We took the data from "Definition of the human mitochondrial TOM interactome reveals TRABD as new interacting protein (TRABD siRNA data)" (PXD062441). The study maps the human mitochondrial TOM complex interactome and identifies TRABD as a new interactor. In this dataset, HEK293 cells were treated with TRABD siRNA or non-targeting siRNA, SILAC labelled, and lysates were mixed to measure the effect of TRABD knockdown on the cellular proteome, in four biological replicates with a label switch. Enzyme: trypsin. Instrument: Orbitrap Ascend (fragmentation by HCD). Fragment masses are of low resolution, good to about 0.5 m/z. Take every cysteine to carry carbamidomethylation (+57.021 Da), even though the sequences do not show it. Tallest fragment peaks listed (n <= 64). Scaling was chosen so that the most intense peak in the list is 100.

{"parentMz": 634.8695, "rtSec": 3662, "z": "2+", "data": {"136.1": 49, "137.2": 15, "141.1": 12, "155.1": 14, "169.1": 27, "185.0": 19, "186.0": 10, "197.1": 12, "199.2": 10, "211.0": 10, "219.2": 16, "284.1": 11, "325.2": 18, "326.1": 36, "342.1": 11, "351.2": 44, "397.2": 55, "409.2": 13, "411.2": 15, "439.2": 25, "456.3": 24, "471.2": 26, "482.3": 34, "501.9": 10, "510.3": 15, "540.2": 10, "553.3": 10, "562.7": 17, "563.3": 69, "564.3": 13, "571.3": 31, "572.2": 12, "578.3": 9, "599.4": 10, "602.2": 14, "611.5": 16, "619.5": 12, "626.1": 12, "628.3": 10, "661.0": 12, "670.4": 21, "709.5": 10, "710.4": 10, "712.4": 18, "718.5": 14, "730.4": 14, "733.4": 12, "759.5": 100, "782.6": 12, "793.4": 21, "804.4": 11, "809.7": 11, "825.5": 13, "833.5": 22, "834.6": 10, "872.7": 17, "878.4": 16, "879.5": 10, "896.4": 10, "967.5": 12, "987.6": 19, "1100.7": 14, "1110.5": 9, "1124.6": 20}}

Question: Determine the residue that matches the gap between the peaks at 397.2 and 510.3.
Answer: Gap: 113.1 | Match: leucine or isoleucine (L/I) | Residue mass: 113.1

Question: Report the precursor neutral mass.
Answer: It is 1267.724 Da, since (m/z − 1.00728) × 2 gives that value.

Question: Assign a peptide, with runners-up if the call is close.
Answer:
- APLDIPVPDPVK[Label:13C(6)15N(2)] - almost certain

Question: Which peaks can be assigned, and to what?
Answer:
* 141.1 = a2
* 155.1 = y1
* 169.1 = b2
* 351.2 = y3
* 397.2 = b4
* 482.3 = a5
* 510.3 = b5
* 563.3 = y5
* 564.3 = y5+i
* 599.4 = y11²⁺
* 626.1 = prec-H2O²⁺
* 759.5 = y7
* 987.6 = y9
* 1100.7 = y10

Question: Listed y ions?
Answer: y1, y3, y5, y7, y9, y10 and y11.

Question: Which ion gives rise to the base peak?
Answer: m/z: 759.5 | Ion: y7 | Description: the last 7 residues (PVPDPVK), charge 1+

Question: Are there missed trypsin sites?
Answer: Zero missed sites.

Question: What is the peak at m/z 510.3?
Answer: Assignment for m/z 510.3: b5, i.e. the first 5 residues (APLDI), charge 1+.